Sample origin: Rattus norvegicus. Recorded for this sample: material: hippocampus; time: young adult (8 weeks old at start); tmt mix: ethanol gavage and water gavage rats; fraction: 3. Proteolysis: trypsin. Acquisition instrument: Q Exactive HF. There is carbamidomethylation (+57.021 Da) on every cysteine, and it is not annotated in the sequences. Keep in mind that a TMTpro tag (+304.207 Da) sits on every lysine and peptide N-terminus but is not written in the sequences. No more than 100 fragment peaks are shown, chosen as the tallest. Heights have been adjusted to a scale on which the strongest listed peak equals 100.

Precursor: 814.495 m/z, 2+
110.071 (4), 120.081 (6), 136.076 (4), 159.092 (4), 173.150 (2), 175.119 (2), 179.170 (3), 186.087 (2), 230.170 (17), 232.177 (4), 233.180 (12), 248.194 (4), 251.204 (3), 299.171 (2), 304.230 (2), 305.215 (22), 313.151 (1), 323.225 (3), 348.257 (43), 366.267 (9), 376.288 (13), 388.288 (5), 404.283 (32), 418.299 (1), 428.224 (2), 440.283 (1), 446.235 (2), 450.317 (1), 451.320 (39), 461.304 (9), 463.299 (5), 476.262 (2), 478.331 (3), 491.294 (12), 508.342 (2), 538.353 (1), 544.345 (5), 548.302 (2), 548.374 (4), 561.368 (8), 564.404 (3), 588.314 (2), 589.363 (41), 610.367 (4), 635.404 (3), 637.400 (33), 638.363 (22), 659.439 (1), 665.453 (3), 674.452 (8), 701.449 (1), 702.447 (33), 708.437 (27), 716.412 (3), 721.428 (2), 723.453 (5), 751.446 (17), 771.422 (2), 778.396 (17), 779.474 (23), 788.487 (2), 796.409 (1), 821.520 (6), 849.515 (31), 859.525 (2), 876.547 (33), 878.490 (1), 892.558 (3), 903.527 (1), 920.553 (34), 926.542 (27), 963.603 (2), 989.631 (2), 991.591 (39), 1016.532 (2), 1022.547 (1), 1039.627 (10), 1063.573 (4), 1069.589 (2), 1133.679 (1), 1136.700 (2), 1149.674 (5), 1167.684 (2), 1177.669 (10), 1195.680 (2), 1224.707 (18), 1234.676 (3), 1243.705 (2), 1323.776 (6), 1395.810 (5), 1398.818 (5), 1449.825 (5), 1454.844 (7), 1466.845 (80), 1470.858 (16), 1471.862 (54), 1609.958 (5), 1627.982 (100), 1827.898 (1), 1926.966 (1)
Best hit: VGQIFAAWK [0.60]; VGQLFAAWK [0.40]
I/L variants: identical fragment masses.
Neutral mass: 1626.975 Da
Peak labels (best match): {"1627.982": "parent", "589.363": "b3", "991.591": "b7", "451.320": "y1", "920.553": "b6", "637.400": "y2", "702.447": "b4", "404.283": "b1", "849.515": "b5", "926.542": "y5", "708.437": "y3", "779.474": "y4", "305.215": "whole tag", "1224.707": "y8", "376.288": "a1", "1039.627": "y6", "1177.669": "b8", "461.304": "b2", "674.452": "a4", "561.368": "a3", "821.520": "a5", "120.081": "Imm-F", "1149.674": "a8", "159.092": "Imm-W", "892.558": "a6", "1167.684": "y7", "186.087": "int GQ", "299.171": "int GQI", "903.527": "b6-NH3"}